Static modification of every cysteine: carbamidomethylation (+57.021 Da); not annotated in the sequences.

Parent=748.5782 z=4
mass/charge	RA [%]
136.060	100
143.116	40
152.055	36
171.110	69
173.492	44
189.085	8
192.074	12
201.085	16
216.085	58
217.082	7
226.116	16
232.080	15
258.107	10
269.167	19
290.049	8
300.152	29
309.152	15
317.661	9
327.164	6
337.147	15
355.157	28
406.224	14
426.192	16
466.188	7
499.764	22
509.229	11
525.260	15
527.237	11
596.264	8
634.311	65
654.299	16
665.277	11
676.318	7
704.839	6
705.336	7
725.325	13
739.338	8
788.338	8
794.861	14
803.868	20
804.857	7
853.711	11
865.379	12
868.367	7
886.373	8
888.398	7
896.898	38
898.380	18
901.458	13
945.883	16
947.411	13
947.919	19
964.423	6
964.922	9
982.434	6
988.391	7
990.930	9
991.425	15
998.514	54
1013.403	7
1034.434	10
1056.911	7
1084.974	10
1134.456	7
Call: VAEPGAEATSSTGEES[+79.9663]GSEHPPAVPMHNK[+8.0142]
Estimated confidence: highly likely
Next best: VAEPGAEATSSTGEESGS[+79.9663]EHPPAVPMHNK[+8.0142] (less likely)
Localization is not certain.
Molecular formula: C114[13C]6H188N33[15N]2O50PS
Precursor mass error: -0.3 ppm
Explained intensity: 59%
Backbone bonds with an ion: 14 of 28
From protein: Ribosomal RNA processing protein 1 homolog B (RRP1B, Q14684)
Residues: 443-471
Taxon: Homo sapiens
Neutral mass: 2990.284 Da
Residues the ladder does not order: V1-A2, P4-A6, T9-T12, G13-E15, S18-H20, P22-V24, P25-M26, N28-K29
Ion assignments for the first candidate: 171.110 = b2, 634.311 = y5, 998.514 = y9, 143.116 = a2, 896.898 = y17-H3PO4²⁺, 300.152 = b3, 355.157 = internal AEPG, 499.764 = y9²⁺, 803.868 = y15-H3PO4²⁺, 947.919 = y18-H3PO4²⁺ iso1, 269.167 = y2, 945.883 = y17²⁺, 654.299 = b7, 426.192 = internal PGAEA, 201.085 = internal AE, 226.116 = internal PGA, 991.425 = y19-H3PO4²⁺ iso1, 309.152 = y5-NH3²⁺, 525.260 = b6, 406.224 = y3, 901.458 = y8, 947.411 = y18-H3PO4²⁺, 725.325 = b8, 527.237 = internal PGAEAT, 1084.974 = y21-H3PO4²⁺, 258.107 = internal GAE, 990.930 = y19-H3PO4²⁺, 317.661 = y5²⁺, 739.338 = y14-H3PO4²⁺, 788.338 = y14²⁺, 189.085 = internal TS, 676.318 = y12²⁺, 705.336 = y13²⁺ iso1, 217.082 = internal SE, 704.839 = y13²⁺, 982.434 = b11-H2O

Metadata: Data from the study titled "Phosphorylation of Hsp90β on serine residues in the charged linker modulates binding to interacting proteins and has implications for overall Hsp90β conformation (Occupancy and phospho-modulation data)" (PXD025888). Material from Homo sapiens was analysed. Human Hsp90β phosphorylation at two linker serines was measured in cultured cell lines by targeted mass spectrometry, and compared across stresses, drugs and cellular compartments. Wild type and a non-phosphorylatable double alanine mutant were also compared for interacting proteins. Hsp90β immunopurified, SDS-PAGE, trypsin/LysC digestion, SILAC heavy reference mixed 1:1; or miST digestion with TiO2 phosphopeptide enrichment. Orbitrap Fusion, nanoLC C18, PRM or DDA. Acquired on Orbitrap Fusion.